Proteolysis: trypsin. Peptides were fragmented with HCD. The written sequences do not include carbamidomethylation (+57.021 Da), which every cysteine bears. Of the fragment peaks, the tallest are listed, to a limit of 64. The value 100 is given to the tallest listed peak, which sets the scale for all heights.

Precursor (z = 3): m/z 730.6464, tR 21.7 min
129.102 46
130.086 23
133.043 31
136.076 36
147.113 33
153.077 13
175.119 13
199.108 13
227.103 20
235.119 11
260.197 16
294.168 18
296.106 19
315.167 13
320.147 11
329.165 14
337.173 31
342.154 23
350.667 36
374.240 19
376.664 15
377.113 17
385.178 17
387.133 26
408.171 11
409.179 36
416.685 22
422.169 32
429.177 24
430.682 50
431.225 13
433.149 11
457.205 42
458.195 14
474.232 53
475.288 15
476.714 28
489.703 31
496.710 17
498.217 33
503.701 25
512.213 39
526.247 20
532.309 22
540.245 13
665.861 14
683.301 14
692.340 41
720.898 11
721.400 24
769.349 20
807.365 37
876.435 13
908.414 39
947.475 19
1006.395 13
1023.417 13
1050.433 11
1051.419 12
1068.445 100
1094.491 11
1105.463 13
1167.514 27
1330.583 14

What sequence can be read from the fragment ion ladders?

At charge 3+, a precursor m/z of 730.6464 gives a neutral mass of 2188.917 Da.

From the C-terminus, the y series, with water plus one proton (19.018) as its origin:
y1 147.113: +128.095 = K
y2 260.197: +113.084 = L/I
y3 374.240: +114.043 = N
y4 475.288: +101.048 = T
y5 532.309: +57.021 = G
y6 692.340: +160.031 = C(+57.02)
y7 807.365: +115.025 = D
y8 908.414: +101.049 = T
y9 1068.445: +160.031 = C(+57.02)
y10 1167.514: +99.069 = V
y11 1330.583: +163.069 = Y
Spacing between the final y ion and MH+: 859.34 = an unassigned stretch

Take a proton (1.007) as the start and read the b series from the N-terminus:
b? 337.173: +336.166 = an unassigned stretch
b? 474.232: +137.059 = H
b? 1023.417: +549.185 = an unassigned stretch

Between the cleavages of b 474.232 and y 1330.583, by the precursor mass: 386.12 = an unassigned stretch

Sequence with mass gaps: <336.166>H<386.12>YVCTDCGTNLK. Any L could be I.

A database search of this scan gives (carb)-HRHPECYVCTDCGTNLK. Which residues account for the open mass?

- (carb)-HR: calculated 336.166, observed 336.166
- PEC(cam): calculated 386.126, observed 386.12
Total: 2188.920 Da calculated, 2188.917 Da from the precursor.

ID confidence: almost certain
Ion assignments:
129.102  y1-H2O
130.086  y1-NH3
133.043  imm(C(cam))
136.076  imm(Y)
147.113  y1
153.077  a1
199.108  PE-CO internal
227.103  PE internal
235.119  HP internal
260.197  y2
294.168  RH internal
320.147  b2-NH3
337.173  b2
342.154  b5-NH3^2+
350.667  b5^2+
374.240  y3
377.113  CTD internal
387.133  PEC internal
422.169  b6-NH3^2+
430.682  b6^2+
433.149  CGTN internal
457.205  b3-NH3
474.232  b3
475.288  y4
503.701  b7-NH3^2+
512.213  b7^2+
532.309  y5
683.301  b5-NH3
692.340  y6
807.365  y7
908.414  y8
1006.395  b7-NH3
1023.417  b7
1050.433  y9-H2O
1051.419  y9-NH3
1068.445  y9
1105.463  b8-NH3
1167.514  y10
1330.583  y11